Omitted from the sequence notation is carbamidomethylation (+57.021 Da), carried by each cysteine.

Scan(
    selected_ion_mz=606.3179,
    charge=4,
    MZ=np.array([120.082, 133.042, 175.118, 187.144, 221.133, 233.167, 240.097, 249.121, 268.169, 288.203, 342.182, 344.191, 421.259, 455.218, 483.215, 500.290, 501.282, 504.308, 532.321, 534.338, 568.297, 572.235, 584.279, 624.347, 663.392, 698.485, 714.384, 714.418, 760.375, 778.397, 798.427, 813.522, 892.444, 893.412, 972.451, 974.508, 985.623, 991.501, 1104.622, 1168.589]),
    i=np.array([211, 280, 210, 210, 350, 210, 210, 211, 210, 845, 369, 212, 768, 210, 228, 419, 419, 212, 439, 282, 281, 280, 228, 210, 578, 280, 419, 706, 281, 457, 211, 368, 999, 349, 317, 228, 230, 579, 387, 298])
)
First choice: TFIAVPASNSGLCIVNDELFVR (fairly confident)
Modifications: only the fixed ones
Molecular formula: C108H172N28O33S
Precursor mass error: +2.6 ppm
Bonds covered: 10 of 21
Taxon: Homo sapiens
Peak labels:
y_7 892.444
y_3 421.259
y_8 991.501
y_5 663.392
y_6 778.397
b_5 532.321
y_9 1104.622
y_4 534.338
imm(C(cam)) 133.042
y_8-17 974.508
b_3-18 344.191
imm(F) 120.082
b_2 249.121
y_1 175.118

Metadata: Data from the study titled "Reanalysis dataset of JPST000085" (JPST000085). The sample was taken from Homo sapiens. Deep single-shot proteome profiling of a human induced pluripotent stem cell line using a two-meter monolithic silica C18 capillary column without prefractionation. There are no experimental groups; runs appear to be repeated analyses of three samples. Recorded for this sample: strain: 585A1 induced pluripotent stem cell line; material: cells. Proteins were proteolysed with trypsin. Acquisition instrument: TripleTOF 5600.